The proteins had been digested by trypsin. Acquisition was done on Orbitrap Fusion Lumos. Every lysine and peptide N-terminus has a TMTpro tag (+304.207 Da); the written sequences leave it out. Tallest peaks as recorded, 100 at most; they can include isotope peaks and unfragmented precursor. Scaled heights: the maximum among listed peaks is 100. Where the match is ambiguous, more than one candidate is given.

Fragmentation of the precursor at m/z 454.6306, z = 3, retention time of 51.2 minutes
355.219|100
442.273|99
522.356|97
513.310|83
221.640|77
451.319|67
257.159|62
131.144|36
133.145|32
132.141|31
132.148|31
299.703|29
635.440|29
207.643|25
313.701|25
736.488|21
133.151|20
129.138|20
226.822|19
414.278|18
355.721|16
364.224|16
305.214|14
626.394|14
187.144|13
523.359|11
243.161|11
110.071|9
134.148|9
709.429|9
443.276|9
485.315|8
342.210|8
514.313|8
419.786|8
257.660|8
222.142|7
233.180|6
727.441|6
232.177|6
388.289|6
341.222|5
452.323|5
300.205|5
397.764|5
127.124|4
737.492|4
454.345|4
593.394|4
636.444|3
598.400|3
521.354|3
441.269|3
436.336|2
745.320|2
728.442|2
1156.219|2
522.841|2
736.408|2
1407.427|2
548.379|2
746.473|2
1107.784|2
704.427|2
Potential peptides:
  HALTLAK	99%
Elemental formula: C50[13C]14H110N12[15N]4O15
Theoretical neutral mass: 1360.8688 Da
Bond coverage: 6 of 6
Observed mass: 1360.870 Da
Identified fragments: 451.319 y(1), 522.356 y(2), 635.440 y(3), 736.488 y(4), 442.273 b(1), 221.640 b(1) 2+, 513.310 b(2), 257.159 b(2) 2+, 626.394 b(3), 313.701 b(3) 2+, 727.441 b(4), 364.224 b(4) 2+, 709.429 b(4)-H2O, 355.219 b(4)-H2O 2+, 414.278 a(1), 485.315 a(2), 598.400 a(3), 110.071 imm. H, 305.214 whole tag, 127.124 reporter ion, 129.138 reporter ion, 131.144 reporter ion, 132.141 reporter ion, 132.148 reporter ion, 133.145 reporter ion, 133.151 reporter ion, 134.148 reporter ion, 222.142 b(1) 2+ isotope, 257.660 b(2) 2+ isotope, 355.721 b(4)-H2O 2+ isotope, 443.276 b(1) isotope, 452.323 y(1) isotope, 514.313 b(2) isotope, 523.359 y(2) isotope, 636.444 y(3) isotope, 728.442 b(4) isotope, 737.492 y(4) isotope